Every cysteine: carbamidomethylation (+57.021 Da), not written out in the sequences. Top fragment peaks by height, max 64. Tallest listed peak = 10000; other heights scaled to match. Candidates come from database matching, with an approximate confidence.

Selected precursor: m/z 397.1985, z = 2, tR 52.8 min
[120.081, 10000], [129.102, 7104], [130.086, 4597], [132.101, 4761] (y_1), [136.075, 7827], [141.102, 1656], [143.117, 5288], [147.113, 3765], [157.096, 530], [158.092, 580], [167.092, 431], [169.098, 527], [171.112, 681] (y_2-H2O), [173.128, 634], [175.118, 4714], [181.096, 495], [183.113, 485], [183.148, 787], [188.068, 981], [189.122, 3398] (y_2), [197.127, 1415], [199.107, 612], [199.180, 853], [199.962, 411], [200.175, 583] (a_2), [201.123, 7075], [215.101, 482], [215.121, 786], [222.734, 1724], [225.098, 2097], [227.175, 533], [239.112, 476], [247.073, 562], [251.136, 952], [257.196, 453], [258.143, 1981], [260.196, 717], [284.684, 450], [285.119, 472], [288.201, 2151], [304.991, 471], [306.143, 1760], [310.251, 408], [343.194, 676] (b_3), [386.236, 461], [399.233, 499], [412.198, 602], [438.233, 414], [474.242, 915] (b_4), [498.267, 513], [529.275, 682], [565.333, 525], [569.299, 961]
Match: KVDMMGL [0.90]
Mods: none; Molecular formula: C33H60N8O10S2; Error: -6.2 ppm; Explained intensity: 12%; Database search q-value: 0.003; Stretches of unproven order: K1-D3

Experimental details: The analysed material came from Mus musculus. Lysis in urea/thiourea/SDS buffer, DTT reduction, IAM alkylation, trypsin digestion; high-pH reversed-phase fractionation into five fractions; Ultimate 3000 nanoLC with Q Exactive HF data-dependent MS/MS. Experimental condition: material: male germ cells; fraction: fraction 2. Protease for the digest: trypsin. MS2 spectra: HCD, acquired on Q Exactive HF.